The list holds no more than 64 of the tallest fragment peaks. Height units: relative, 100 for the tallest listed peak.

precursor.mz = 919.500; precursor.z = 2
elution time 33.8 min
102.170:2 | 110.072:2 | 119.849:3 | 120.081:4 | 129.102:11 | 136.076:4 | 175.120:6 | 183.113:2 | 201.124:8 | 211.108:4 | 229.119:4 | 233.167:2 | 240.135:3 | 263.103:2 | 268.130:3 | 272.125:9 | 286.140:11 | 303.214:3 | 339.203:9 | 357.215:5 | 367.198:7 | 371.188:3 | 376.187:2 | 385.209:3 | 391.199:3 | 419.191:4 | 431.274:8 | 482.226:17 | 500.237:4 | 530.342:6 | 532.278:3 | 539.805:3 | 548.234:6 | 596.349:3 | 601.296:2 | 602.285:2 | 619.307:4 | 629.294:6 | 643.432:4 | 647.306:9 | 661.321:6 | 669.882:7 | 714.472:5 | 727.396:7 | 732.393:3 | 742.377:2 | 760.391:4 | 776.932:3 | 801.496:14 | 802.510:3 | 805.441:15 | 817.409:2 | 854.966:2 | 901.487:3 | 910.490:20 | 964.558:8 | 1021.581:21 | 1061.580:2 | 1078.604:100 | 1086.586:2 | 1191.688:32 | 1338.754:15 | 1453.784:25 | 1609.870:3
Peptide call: EVGVDFIGGYSALVQKR (99%)
Modifications: none | Calculated mass: 1836.9734 Da | Intensity explained: 86% | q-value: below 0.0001 | Source protein: UPF0210 protein MMP1427 (MMP1427, Q6LXC5)
Peak assignments:
175.12	y1
303.21	y2
431.27	y3
530.34	y4
643.43	y5
801.50	y7
964.56	y8
1021.58	y9
1078.60	y10
539.81	y10++
1191.69	y11
596.35	y11++
1338.75	y12
669.88	y12++
1453.78	y13
727.40	y13++
776.93	y14++
1609.87	y15
805.44	y15++
229.12	b2
286.14	b3
385.21	b4
500.24	b5
647.31	b6
760.39	b7
817.41	b8
1061.58	y10-NH3
211.11	b2-H2O
268.13	b3-H2O
367.20	b4-H2O
482.23	b5-H2O
629.29	b6-H2O
742.38	b7-H2O
201.12	a2
357.22	a4
619.31	a6
732.39	a7
910.49	p-H2O++
263.10	int. DF
272.13	int. GVD
376.19	int. DFI
391.20	int. IGGY
419.19	int. GVDF
120.08	F immonium
136.08	Y immonium

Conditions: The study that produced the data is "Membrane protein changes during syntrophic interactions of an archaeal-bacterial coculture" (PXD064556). The study covers Nitratidesulfovibrio vulgaris str. Hildenborough and Methanococcus maripaludis S2. Sample details: treatment: monoculture; material: whole cells; medium: CCMA medium, anaerobic, 37 °C; time: stationary phase. Proteolysis was carried out with trypsin. Note that the data were acquired on Orbitrap Exploris 480 with HCD fragmentation.